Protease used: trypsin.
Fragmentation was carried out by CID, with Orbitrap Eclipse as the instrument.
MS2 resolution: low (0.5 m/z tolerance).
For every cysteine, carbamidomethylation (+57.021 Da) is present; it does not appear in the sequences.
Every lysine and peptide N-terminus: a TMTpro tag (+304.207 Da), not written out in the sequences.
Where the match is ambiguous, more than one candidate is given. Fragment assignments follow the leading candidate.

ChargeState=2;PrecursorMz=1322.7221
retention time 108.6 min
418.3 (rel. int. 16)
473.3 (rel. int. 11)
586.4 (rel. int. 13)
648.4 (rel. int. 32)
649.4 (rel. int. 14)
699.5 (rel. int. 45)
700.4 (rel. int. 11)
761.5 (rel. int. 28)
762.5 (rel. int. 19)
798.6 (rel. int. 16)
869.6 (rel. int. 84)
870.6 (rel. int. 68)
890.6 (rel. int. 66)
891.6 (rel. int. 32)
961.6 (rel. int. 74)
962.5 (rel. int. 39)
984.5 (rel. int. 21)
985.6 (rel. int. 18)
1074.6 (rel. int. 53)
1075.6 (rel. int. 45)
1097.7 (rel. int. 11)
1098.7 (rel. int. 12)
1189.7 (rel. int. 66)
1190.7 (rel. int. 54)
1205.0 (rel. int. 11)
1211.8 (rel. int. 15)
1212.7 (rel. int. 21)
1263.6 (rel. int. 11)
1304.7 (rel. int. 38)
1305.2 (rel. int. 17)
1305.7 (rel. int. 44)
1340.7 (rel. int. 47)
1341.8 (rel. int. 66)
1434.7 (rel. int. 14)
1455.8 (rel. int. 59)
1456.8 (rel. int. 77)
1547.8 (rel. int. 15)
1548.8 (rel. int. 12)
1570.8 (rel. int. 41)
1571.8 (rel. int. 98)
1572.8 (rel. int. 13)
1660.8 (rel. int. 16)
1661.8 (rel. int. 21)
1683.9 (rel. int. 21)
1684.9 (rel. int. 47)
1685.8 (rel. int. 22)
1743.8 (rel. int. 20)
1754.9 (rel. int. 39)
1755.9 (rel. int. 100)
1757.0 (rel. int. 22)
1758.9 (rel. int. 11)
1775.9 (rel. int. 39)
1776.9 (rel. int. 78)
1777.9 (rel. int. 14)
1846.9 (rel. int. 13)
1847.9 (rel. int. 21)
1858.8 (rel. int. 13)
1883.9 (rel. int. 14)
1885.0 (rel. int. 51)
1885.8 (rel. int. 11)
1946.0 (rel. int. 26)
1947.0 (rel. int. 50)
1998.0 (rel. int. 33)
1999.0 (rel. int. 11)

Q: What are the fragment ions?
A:
m/z 473.3: y4
m/z 586.4: y5 +I
m/z 699.5: y6 +L
m/z 798.6: y7 +V
m/z 869.6: y8 +A
m/z 984.5: y9 +D
m/z 1097.7: y10 +L
m/z 1211.8: y11 +N
m/z 1340.7: y12 +E
m/z 1455.8: y13 +D
m/z 1570.8: y14 +D
m/z 1683.9: y15 +L
m/z 1754.9: y16 +A
m/z 1883.9: y17 +E
m/z 418.3: b1 +I
m/z 648.4: b3 +TE
m/z 761.5: b4 +L
m/z 890.6: b5 +E
m/z 961.6: b6 +A
m/z 1074.6: b7 +L
m/z 1189.7: b8 +D
m/z 1304.7: b9 +D
m/z 1547.8: b11 +EN
m/z 1660.8: b12 +L
m/z 1775.9: b13 +D
m/z 1846.9: b14 +A
m/z 1946.0: b15 +V
m/z 1758.9: b13-NH3
m/z 649.4: b3 M+1
m/z 700.4: y6 M+1
m/z 891.6: b5 M+1
m/z 962.5: b6 M+1
m/z 1075.6: b7 M+1
m/z 1190.7: b8 M+1
m/z 1548.8: b11 M+1
m/z 1661.8: b12 M+1

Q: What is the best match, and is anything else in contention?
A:
#1 ITELEALDDENLDAVLINIAR - 99%

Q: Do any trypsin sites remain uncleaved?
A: There are none.

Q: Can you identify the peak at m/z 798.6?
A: The signal at m/z 798.6 corresponds to y7, namely the last 7 residues (VLINIAR), charge 1+.